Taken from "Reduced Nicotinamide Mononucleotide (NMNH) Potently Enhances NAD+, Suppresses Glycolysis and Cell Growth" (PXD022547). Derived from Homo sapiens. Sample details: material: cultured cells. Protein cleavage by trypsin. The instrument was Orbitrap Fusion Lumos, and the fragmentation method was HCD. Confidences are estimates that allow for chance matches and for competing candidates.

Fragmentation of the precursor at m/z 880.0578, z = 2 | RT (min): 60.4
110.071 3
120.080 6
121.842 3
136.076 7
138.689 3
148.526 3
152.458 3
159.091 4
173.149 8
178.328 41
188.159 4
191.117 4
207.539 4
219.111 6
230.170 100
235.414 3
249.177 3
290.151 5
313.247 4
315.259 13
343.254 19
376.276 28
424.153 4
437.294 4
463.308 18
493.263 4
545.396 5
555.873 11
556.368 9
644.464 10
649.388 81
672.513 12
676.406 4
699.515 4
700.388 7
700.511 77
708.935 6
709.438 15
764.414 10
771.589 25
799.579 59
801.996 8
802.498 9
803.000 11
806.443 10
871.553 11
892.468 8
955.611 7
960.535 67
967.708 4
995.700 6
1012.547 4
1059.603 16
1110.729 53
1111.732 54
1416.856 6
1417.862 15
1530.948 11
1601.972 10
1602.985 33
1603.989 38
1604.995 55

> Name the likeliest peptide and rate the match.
{"(+229.16)-IK(+229.16)VPVDWSK(+229.16)": "secure, 99%"}

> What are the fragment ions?
376.276 → y1
463.308 → y2
649.388 → y3
764.414 → y4
960.535 → y6
1059.603 → y7
1416.856 → y8
708.935 → y8(2+)
343.254 → b1
700.511 → b2
799.579 → b3
995.700 → b5
1110.729 → b6
555.873 → b6(2+)
315.259 → a1
672.513 → a2
771.589 → a3
967.708 → a5
871.553 → prec-NH3(2+)
159.091 → W immonium
230.170 → intact tag
1111.732 → b6 13C

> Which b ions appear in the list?
b1, b2, b3, b5 and b6.

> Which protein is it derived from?
Plastin-3 (PLS3, P13797), residues 436 to 444.